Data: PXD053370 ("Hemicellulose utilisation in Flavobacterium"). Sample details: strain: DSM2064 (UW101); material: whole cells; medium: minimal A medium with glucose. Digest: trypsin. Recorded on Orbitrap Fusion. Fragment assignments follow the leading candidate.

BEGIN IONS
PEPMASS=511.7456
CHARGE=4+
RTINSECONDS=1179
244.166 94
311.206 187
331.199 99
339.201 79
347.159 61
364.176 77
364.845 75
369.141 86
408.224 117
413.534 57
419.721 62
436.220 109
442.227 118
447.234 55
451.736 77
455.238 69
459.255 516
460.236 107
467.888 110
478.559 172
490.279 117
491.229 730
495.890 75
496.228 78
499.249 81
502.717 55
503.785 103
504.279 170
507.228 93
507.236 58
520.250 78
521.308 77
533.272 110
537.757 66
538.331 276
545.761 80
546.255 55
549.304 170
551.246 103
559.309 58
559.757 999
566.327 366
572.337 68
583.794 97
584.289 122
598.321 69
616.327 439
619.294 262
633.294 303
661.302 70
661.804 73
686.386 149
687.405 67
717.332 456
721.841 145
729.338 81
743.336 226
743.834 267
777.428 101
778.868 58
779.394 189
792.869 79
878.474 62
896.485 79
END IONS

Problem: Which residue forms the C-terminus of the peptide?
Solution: Residue: lysine (K).

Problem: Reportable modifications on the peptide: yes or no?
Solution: No, none to report.

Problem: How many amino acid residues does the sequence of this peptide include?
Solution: 16 residues long.

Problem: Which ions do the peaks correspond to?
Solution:
244.166,y2
331.199,y3
460.236,y4
559.309,y5
616.327,y6
779.394,y7
491.229,b7++
559.757,b8++
633.294,b9++
743.336,b11++
495.890,b11+++
792.869,b12++
442.227,y4-H2O
598.321,y6-H2O
551.246,b8-NH3++
507.236,precursor-H2O++++
496.228,b11+++ isotope
743.834,b11++ isotope

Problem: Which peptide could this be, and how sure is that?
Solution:
#1 FRYNREDHFYGVESPK: near certain, 99%

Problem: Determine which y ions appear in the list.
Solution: y2, y3, y4, y5, y6 and y7.